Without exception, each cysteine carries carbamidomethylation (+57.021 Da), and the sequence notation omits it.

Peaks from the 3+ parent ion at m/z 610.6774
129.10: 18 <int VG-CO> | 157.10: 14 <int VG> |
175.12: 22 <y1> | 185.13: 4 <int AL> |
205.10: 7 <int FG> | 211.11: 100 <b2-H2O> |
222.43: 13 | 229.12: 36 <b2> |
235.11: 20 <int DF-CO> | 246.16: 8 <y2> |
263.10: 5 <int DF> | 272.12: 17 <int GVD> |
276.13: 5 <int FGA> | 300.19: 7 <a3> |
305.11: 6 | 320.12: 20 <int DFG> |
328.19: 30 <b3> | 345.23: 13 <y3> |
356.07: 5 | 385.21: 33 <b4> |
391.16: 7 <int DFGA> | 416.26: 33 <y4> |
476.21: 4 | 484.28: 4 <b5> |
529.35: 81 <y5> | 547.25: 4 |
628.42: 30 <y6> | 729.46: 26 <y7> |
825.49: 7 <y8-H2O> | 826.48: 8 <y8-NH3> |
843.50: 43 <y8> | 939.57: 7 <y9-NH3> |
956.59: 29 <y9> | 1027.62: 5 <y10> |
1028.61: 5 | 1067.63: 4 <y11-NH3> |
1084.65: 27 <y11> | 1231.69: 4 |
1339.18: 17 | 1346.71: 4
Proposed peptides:
#1 [Acetyl]-SVVGVDFGALNTVIAVAR 99%
Theoretical neutral mass: 1829.0047 Da
Matched intensity: 92%
Backbone bonds with an ion: 15 of 17
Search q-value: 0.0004
Source protein: Heat shock protein Hsp88 (SMACR_01721, A0A8S8ZYJ1)
Order not shown by the fragments: S1-V2, D6-F7

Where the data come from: The biological source of the sample is Sordaria macrospora. The study compares the proteomes of wild-type Sordaria macrospora sexual spores (ascospores) and vegetative mycelium to understand spore stress resistance. Three biological replicates per stage were analysed by label-free quantitative LC-MS after gel fractionation of each sample. Experimental condition: genotype: wild type; medium: SWG medium. The protein sample was treated with trypsin for digestion. The instrument was Q Exactive HF, and the fragmentation method was HCD.